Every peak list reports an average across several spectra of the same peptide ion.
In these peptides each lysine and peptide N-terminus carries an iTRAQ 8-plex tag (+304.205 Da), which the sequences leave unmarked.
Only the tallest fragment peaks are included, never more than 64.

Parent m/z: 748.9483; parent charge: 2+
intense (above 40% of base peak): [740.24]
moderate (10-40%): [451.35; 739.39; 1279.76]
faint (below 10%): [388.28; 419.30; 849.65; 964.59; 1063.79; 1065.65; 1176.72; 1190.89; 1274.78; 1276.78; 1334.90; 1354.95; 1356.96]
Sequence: TQNVLGEK
Assignment confidence: 0.90
Could also be: n/a
Modified residues: only the fixed ones
Chemical formula: C51[13C]14H113N17[15N]2O20
Share of listed intensity explained: 64%
Residues whose order the peaks leave open: T1-N3, V4-E7
What each peak is:
451.35	y(1)
740.24	precursor-H2O^2
849.65	y(5)

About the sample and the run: Sample from Arabidopsis thaliana. Frag. method: CID. The fragment scans are low resolution (about ±0.5 m/z).